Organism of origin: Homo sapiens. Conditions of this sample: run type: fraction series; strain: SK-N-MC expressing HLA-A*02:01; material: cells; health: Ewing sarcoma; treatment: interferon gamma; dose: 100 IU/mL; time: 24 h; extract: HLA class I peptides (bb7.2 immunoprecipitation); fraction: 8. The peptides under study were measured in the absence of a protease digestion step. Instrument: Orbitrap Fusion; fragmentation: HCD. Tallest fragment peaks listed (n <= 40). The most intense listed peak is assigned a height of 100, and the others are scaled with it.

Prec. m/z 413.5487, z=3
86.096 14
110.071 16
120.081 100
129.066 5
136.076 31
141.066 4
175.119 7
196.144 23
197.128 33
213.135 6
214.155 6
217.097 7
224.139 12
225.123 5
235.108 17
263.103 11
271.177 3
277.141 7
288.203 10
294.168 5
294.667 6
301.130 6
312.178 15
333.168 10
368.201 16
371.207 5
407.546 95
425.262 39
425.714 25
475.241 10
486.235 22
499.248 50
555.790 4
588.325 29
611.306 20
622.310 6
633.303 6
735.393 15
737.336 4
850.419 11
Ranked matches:
1. QLFDFYHRI | 99%
PTMs: none; Formula: C60H83N15O14; Monoisotopic mass: 1237.6244 Da; Precursor error: -0.1 ppm; Cleavages seen: 7 of 8; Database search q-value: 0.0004; Source protein: Galectin-related protein (LGALSL, Q3ZCW2); Order not fixed by the main ion series: R8-I9
Ion assignments: {"120.081": "immonium F", "407.546": "precursor-H2O+++", "499.248": "y7++", "425.262": "y3", "136.076": "immonium Y", "588.325": "y4", "425.714": "y6++", "486.235": "b4-H2O", "235.108": "internal FD-CO", "368.201": "y5++", "110.071": "immonium H", "735.393": "y5", "86.096": "immonium L/I", "224.139": "b2-H2O", "850.419": "y6", "263.103": "internal FD", "288.203": "y2", "333.168": "y7+++", "633.303": "b5-H2O", "213.135": "y3++", "294.667": "y4++", "301.130": "internal YH", "214.155": "a2", "225.123": "b2-NH3", "371.207": "b3-H2O", "294.168": "internal HR", "555.790": "y8++", "271.177": "y2-NH3"}